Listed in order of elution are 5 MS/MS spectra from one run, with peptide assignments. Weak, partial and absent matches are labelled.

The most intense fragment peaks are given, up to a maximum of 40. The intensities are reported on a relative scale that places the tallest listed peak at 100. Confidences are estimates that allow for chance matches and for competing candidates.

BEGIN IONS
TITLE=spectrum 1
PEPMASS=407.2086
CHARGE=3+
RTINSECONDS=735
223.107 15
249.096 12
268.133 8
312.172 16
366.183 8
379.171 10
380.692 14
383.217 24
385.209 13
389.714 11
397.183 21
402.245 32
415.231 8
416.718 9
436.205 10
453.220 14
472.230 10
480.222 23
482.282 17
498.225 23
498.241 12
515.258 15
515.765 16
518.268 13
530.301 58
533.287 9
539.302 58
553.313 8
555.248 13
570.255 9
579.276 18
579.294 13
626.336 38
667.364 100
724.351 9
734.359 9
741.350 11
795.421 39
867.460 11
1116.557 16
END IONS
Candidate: no confident match

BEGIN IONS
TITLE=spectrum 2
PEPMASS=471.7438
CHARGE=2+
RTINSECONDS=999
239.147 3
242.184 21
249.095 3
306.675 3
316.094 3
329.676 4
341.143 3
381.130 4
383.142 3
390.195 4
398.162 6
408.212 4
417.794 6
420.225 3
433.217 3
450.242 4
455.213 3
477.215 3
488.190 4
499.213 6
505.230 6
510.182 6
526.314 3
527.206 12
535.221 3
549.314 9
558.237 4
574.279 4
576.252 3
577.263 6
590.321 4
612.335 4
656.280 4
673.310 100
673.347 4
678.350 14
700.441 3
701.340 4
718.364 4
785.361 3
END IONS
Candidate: no peptide assigned

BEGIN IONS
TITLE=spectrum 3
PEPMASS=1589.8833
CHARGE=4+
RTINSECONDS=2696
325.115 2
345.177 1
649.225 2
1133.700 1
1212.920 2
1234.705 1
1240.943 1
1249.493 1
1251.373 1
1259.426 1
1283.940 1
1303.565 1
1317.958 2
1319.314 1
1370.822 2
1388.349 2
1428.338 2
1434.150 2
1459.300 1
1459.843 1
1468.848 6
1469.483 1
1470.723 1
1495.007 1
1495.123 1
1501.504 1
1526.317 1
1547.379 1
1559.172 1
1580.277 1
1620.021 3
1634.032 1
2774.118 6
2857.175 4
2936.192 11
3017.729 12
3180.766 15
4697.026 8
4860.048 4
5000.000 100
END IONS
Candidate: unidentified

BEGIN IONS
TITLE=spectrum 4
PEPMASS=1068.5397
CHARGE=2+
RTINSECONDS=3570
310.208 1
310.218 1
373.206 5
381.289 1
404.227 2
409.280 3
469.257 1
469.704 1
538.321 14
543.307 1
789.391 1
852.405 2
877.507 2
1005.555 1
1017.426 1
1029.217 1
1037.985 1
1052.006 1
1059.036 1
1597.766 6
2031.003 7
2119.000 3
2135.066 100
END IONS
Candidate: no confident match

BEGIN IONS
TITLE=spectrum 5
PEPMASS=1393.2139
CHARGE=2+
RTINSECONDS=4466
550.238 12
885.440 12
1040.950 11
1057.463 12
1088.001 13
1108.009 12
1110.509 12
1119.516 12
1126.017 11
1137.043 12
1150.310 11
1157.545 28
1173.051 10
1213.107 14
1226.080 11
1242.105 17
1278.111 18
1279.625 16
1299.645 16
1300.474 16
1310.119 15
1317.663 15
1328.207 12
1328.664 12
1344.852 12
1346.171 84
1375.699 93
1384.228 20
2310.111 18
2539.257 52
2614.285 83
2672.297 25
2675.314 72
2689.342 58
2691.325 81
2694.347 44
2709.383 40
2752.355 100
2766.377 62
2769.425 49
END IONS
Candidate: unassigned

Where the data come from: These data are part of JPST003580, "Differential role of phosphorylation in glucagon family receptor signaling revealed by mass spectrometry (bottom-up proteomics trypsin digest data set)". The sample derives from Homo sapiens. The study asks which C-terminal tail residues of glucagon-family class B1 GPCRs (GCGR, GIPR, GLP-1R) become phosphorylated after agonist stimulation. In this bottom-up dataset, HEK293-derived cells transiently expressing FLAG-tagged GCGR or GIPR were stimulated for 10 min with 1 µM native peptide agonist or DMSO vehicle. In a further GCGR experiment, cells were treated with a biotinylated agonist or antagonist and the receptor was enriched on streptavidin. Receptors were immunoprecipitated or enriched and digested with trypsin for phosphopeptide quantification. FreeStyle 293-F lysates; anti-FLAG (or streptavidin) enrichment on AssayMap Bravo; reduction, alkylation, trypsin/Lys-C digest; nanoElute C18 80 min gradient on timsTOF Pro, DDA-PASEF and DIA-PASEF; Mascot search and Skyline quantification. Recorded for this sample: strain: FreeStyle 293-F; material: cells; treatment: glucagon (1-29); dose: 1 µM; time: 10 min. Peptides were produced with trypsin as the protease.